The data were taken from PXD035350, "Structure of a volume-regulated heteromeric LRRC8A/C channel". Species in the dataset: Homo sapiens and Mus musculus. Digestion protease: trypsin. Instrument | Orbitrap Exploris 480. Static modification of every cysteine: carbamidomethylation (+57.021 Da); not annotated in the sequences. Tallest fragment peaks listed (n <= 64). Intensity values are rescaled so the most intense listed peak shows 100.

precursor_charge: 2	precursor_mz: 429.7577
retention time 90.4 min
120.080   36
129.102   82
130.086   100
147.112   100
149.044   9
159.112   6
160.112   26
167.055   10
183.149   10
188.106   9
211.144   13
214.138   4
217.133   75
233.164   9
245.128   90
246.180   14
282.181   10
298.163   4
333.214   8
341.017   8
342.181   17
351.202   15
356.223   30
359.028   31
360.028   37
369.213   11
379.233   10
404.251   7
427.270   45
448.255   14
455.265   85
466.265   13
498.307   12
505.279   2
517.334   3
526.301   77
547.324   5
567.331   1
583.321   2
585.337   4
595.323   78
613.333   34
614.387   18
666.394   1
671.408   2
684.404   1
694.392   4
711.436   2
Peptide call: FPLPAVSK [leaning, 75%]; or FPLPASVK [doubtful, 15%]
These differ by one swap of neighbours.
Labelled peaks (top candidate):
120.080   36 <F immonium>
129.102   82 <y1-H2O>
130.086   100 <y1-NH3>
147.112   100 <y1>
149.044   9 <n/a>
159.112   6 <n/a>
160.112   26 <n/a>
167.055   10 <n/a>
183.149   10 <PL-CO internal>
188.106   9 <n/a>
211.144   13 <PL internal>
214.138   4 <n/a>
217.133   75 <a2>
233.164   9 <n/a>
245.128   90 <b2>
246.180   14 <n/a>
282.181   10 <LPA internal>
298.163   4 <n/a>
333.214   8 <y3>
341.017   8 <n/a>
342.181   17 <n/a>
351.202   15 <n/a>
356.223   30 <y7²⁺>
359.028   31 <n/a>
360.028   37 <n/a>
369.213   11 <n/a>
379.233   10 <PLPA internal>
404.251   7 <y4>
427.270   45 <a4>
448.255   14 <n/a>
455.265   85 <b4>
466.265   13 <n/a>
498.307   12 <a5>
505.279   2 <n/a>
517.334   3 <n/a>
526.301   77 <b5>
547.324   5 <n/a>
567.331   1 <n/a>
583.321   2 <n/a>
585.337   4 <n/a>
595.323   78 <n/a>
613.333   34 <n/a>
614.387   18 <y6>
666.394   1 <n/a>
671.408   2 <n/a>
684.404   1 <n/a>
694.392   4 <b7-H2O>
711.436   2 <y7>